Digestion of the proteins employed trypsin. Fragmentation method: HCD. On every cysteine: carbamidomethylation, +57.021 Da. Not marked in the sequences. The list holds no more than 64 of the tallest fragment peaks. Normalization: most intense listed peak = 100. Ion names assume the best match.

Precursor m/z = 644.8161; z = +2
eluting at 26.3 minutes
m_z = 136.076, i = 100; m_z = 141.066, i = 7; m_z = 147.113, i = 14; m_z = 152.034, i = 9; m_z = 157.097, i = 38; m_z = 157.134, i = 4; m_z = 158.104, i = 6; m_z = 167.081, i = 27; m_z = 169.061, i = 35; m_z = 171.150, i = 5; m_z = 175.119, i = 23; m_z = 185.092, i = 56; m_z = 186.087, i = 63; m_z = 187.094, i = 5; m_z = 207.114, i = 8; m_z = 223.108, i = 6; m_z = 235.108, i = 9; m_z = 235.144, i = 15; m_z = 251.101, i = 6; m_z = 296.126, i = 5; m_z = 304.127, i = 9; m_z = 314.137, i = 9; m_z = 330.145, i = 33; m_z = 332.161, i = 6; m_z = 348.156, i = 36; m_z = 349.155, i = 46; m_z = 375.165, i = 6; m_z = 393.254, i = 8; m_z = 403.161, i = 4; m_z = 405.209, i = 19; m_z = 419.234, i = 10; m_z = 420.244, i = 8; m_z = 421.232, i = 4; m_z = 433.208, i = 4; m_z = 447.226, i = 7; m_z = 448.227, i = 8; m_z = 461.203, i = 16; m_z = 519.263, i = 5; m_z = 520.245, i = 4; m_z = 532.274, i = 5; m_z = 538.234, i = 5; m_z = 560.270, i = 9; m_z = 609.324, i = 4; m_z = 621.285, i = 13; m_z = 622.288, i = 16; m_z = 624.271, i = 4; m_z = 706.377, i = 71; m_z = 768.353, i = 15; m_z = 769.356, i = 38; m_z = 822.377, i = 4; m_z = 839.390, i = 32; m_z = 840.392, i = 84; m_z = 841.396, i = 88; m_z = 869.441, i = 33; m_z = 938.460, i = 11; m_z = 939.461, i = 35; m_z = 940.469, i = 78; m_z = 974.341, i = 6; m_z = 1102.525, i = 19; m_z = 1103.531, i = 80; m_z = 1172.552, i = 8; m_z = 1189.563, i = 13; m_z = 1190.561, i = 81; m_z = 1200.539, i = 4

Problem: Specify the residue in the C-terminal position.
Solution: Lysine, K.

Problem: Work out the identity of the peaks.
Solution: y1+ (147.11), y3+ (393.25), y5+ (609.32), y6+ (706.38), y7+ (869.44), y8+ (940.47), y9+ (1103.53), b2+ (186.09), b2-NH3+ (169.06), b4-NH3+ (403.16), PSE-H2O internal (296.13), PSE internal (314.14), YPS-H2O internal (330.15), AYP internal (332.16), YPS internal (348.16), PSEF internal (461.20), PSEFV internal (560.27), imm. Y (136.08)

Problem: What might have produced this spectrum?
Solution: GQYAYPSEFVK
Probability: 99%
Alternatives: nothing close

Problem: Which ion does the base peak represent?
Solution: At m/z 136.076 the ion is imm. Y, which denotes the immonium ion of tyrosine.